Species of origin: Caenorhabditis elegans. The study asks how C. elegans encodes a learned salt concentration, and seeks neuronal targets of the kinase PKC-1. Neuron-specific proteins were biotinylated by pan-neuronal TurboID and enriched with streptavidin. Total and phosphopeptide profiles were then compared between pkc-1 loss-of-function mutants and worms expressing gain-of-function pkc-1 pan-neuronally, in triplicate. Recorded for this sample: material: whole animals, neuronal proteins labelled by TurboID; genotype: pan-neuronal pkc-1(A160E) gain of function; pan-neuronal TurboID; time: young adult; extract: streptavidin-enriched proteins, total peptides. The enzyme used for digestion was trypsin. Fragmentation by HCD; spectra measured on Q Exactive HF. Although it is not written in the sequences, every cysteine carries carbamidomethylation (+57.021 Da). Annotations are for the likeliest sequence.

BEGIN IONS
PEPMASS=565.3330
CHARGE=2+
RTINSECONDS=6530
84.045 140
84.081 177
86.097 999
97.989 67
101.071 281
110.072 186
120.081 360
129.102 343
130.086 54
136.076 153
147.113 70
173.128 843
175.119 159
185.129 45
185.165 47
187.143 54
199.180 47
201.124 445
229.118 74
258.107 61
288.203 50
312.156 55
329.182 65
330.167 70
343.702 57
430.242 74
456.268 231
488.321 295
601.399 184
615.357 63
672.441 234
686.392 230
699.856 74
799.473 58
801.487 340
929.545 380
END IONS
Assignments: 84.045 [immonium E-H2O]; 86.097 [immonium L/I]; 101.071 [immonium Q]; 173.128 [a2]; 175.119 [y1]; 185.129 [int(AI)]; 201.124 [b2]; 258.107 [int(QE)]; 288.203 [y2]; 312.156 [b3-NH3]; 329.182 [b3]; 456.268 [y8-H2O²⁺]; 488.321 [y4]; 601.399 [y5]; 672.441 [y6]; 801.487 [y7]; 929.545 [y8]
Likeliest peptide: SIQEAISILR (confident)
Modifications: none
Formula: C49H88N14O16
Calculated monoisotopic mass: 1128.6503 Da
Precursor error: +1.0 ppm
Matched intensity: 68%
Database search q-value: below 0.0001
Precursor neutral mass: 1128.651 Da
Order not shown by the fragments: S1-I2, S7-I8